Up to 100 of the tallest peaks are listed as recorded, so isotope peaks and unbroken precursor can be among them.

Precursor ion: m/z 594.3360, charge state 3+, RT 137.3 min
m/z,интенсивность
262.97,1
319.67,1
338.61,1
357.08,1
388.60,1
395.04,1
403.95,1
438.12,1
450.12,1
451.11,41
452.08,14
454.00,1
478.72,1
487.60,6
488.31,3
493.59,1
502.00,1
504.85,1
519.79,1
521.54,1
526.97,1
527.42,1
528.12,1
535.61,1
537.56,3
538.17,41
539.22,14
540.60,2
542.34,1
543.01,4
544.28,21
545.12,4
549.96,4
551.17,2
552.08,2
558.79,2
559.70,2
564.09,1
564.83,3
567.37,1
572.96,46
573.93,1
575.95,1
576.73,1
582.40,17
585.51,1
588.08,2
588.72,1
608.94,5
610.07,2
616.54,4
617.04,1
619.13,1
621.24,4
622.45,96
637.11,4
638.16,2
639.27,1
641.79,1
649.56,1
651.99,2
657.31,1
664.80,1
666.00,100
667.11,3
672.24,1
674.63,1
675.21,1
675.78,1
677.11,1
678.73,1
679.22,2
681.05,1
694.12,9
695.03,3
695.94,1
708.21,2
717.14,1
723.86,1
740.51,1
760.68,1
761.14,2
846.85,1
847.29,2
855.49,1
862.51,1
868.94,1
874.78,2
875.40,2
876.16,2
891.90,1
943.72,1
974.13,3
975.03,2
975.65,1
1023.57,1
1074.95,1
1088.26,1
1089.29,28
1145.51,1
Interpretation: (tmtpro)-DYYEVLGVSK(tmtpro)
Assignment confidence: high
Not ruled out: n/a
Modifications: a TMTpro tag on the N-terminus and a TMTpro tag on K10; Monoisotopic mass: 1779.9904 Da; Matched intensity: 71%; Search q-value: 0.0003; Residues the ladder does not order: D1-V5
Ion assignments: 451.11 -> y1; 452.08 -> y1 13C; 487.60 -> b5 2+; 538.17 -> y2; 539.22 -> y2 13C; 544.28 -> b6 2+; 572.96 -> b7 2+; 622.45 -> b8 2+; 637.11 -> y3; 638.16 -> y3 13C; 666.00 -> b9 2+; 694.12 -> y4; 695.03 -> y4 13C; 974.13 -> b5; 975.03 -> b5 13C

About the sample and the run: The analysed material came from Bacillus phage SPO1. Conditions of this sample: material: phage-infected cell lysate; extract: soluble protein after heat treatment (PISA); multiplexed conditions: buffer control, 3′3′-cGAMP 200 µM, 3′3′-cGG 200 µM; heat gradient 48–58 °C. Peptides were generated by digestion with trypsin. Instrument: Orbitrap Eclipse (fragmentation by CID). Fragment masses are of low resolution, good to about 0.5 m/z.